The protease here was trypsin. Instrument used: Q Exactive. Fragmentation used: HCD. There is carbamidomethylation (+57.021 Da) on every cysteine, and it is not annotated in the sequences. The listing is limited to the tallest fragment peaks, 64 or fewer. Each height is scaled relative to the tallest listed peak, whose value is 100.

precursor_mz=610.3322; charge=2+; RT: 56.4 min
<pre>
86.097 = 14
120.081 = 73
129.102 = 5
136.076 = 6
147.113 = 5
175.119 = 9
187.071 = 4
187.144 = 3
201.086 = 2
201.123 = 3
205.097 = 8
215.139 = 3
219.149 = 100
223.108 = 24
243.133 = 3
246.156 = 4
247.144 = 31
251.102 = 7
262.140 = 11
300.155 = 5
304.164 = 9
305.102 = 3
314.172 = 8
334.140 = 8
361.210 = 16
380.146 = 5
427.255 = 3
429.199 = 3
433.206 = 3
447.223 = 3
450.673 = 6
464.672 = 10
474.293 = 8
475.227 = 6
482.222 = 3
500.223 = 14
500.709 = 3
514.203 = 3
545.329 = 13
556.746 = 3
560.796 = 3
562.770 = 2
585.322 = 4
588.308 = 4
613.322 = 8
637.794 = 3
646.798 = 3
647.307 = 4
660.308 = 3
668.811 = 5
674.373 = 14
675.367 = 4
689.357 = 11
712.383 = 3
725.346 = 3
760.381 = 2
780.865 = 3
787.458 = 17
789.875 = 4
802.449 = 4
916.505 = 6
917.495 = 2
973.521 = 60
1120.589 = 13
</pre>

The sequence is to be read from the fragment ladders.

Precursor neutral mass is 1218.650 Da (m/z 610.3322, charge state 2+).

y ions: C-terminus first, starting mass water plus a proton (19.018):
y1 147.113: +128.095 = K
y2 262.140: +115.027 = D
y3 361.210: +99.070 = V
y4 474.293: +113.083 = L/I
y5 545.329: +71.036 = A
y6 674.373: +129.044 = E
y7 787.458: +113.085 = L/I
y8 916.505: +129.047 = E
y9 973.521: +57.016 = G
y10 1120.589: +147.068 = F
From the final y ion to the whole peptide (MH+): 99.07 = V

b-ion ladder, read starting at the N-terminus, from a single proton (1.007):
b2 247.144: +246.137 = maybe F + V; order not shown
b3 304.164: +57.020 = G
b4 433.206: +129.042 = E

Matched to VFGELEAIVDK, 1218.650 Da calc. The masses do not tell L from I, so that choice is not read from the ladders.

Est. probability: 99%
Peak assignments:
mz,ion
219.149,a2
120.081,immonium F
973.521,y9
247.144,b2
787.458,y7
361.210,y3
674.373,y6
86.097,immonium L/I
1120.589,y10
545.329,y5
262.140,y2
304.164,b3
205.097,int. FG
334.140,int. FGE
314.172,int. LEA
474.293,y4
916.505,y8
300.155,int. GEL
147.113,y1
129.102,y1-H2O
187.071,int. GE
243.133,int. EL
447.223,int. FGEL
560.796,y10++
427.255,int. LEAI
433.206,b4
429.199,int. GELE
215.139,int. EL-CO
201.086,int. EA